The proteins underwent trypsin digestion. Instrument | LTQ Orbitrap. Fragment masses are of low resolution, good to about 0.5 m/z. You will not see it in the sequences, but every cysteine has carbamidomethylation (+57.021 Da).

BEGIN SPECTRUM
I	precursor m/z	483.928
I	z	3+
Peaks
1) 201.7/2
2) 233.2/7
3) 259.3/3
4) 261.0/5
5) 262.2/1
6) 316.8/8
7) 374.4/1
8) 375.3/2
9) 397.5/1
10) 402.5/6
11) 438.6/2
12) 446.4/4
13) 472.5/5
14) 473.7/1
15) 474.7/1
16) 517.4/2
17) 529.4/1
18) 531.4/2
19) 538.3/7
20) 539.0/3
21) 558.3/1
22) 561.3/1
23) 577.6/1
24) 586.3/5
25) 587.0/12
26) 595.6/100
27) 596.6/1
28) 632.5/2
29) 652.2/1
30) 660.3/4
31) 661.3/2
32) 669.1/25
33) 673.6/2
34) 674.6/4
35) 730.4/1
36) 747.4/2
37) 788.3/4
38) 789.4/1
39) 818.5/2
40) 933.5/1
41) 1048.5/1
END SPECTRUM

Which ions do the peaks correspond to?
m/z 259.3: y4++
m/z 316.8: y5++
m/z 747.4: y6
m/z 538.3: y9++
m/z 595.6: y10++
m/z 669.1: y11++
m/z 446.4: y11+++
m/z 818.5: b7
m/z 933.5: b8
m/z 1048.5: b9
m/z 586.3: y10-H2O++
m/z 587.0: y10-NH3++
m/z 233.2: a2

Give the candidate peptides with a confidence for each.
LFNLSKDDDVRK 0.99

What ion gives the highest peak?
The peak at m/z 595.6 is y10++: the last 10 residues (NLSKDDDVRK), charge 2+.

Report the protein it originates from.
40S ribosomal protein S6 (Os07g0622100, Q8LH97), residues 146 to 157.

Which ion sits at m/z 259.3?
m/z: 259.3 | Ion: y4++ | Description: the last 4 residues (DVRK), charge 2+

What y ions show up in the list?
y4, y5, y6, y9, y10 and y11.